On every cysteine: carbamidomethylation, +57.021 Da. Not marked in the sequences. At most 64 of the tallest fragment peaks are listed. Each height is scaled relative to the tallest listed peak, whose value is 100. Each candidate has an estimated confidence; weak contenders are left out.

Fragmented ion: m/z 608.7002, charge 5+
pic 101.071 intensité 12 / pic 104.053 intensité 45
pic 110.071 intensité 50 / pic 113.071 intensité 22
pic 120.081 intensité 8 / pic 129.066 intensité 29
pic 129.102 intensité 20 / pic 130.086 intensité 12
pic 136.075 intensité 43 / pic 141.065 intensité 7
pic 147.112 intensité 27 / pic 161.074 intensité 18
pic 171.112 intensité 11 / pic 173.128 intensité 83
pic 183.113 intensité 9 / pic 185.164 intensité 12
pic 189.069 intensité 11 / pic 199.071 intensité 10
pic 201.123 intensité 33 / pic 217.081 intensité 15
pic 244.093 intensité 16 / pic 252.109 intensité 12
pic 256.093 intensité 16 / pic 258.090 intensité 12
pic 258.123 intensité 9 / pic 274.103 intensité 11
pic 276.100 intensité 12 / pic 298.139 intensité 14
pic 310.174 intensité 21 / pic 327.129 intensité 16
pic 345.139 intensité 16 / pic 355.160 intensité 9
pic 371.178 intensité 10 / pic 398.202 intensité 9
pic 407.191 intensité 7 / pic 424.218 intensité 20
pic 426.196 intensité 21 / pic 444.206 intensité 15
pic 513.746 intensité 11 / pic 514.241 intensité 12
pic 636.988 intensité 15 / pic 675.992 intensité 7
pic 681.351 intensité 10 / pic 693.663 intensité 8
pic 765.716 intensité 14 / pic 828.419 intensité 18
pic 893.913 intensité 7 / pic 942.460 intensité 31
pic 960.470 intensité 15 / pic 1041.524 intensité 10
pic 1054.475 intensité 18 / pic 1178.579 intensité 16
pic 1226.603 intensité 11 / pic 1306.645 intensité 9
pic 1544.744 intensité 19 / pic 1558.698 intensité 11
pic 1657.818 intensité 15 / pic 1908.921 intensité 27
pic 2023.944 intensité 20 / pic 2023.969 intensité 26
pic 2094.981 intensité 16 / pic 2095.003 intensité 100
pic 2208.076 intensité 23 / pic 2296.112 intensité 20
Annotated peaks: y1 +K (147.112) | y2 +Y (310.174) | y3 +N (424.218) | y6 +SGI (681.351) | y7 +F (828.419) | y8 +N (942.460) | y9 +V (1041.524) | y10 +H (1178.579) | y12 +GA (1306.645) | y14 +TH (1544.744) | y15 +L (1657.818) | y18 +GGH (1908.921) | y18³⁺ (636.988) | y19 +D (2023.969) | y20 +A (2095.003) | y21 +L (2208.076) | y22³⁺ +S (765.716) | b2 +AG (129.066) | b3 +D (244.093) | b4 +T (345.139) | b5 +V (444.206) | y1-H2O (129.102) | y1-NH3 (130.086) | y3-NH3 (407.191) | b4-H2O (327.129) | b5-H2O (426.196) | a2 (101.071) | internal-GM-CO (161.074) | internal-LG (171.112) | internal-TV-CO (173.128) | internal-TV-H2O (183.113) | internal-GM (189.069) | internal-DT-H2O (199.071) | internal-TV (201.123) | internal-DT (217.081) | internal-GGH (252.109) | internal-GDT-H2O (256.093) | internal-GMS-H2O (258.090) | internal-GDT (274.103) | internal-GMS (276.100) | Imm-M (104.053) | Imm-H (110.071) | Imm-F (120.081) | Imm-Y (136.075)
Proposed peptides:
#1 AGDTVLGMSLADGGHLTHGAHVNFSGINYK (prob. 99%)
Chemical formula: C132H203N39O42S | Bonds covered: 20 of 29 | Measured neutral mass: 3038.465 Da | Order not fixed by the main ion series: A1-G2, L6-M8, G13-H15, T17-H18, G19-A20, S25-I27

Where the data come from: The digestion used trypsin. Spectrometer: Q Exactive. Processing: isotope clusters collapsed and converted to charge 1; other peaks left as measured.